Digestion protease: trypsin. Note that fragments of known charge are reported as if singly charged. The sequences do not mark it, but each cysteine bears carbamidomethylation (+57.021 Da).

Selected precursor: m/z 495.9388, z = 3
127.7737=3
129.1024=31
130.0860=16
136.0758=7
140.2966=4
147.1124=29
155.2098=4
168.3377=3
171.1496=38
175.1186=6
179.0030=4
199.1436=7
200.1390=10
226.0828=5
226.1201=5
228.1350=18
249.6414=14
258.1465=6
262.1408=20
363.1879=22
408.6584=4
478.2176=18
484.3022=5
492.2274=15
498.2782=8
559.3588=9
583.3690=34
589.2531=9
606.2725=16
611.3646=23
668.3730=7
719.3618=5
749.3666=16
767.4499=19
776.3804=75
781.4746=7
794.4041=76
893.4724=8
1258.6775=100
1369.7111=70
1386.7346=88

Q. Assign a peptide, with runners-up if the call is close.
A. VQNRLVGLQDTDK
Conf.: 99%
Alternatives: none found

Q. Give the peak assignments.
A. 147.11 (y_1) | 262.14 (y_2) | 363.19 (y_3) | 478.22 (y_4) | 606.27 (y_5) | 719.36 (y_6) | 776.38 (y_7) | 1258.68 (y_11) | 1386.73 (y_12) | 228.14 (b_2) | 498.28 (b_4) | 249.64 (b_4 2+) | 611.36 (b_5) | 767.45 (b_7) | 129.10 (y_1-H2O) | 130.09 (y_1-NH3) | 589.25 (y_5-NH3) | 1369.71 (y_12-NH3) | 200.14 (a_2) | 583.37 (a_5)

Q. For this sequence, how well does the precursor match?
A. Error in ppm: -0.1 (calculated m/z 495.9388).

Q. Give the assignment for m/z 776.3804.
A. What appears at m/z 776.3804 is y_7, namely the last 7 residues (GLQDTDK), charge 1+.

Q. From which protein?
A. Thioredoxin, mitochondrial (LOC113496825, A0A7E5VUG8, Trichoplusia ni), residues 119 to 131.

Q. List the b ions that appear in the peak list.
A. b2, b4, b5 and b7.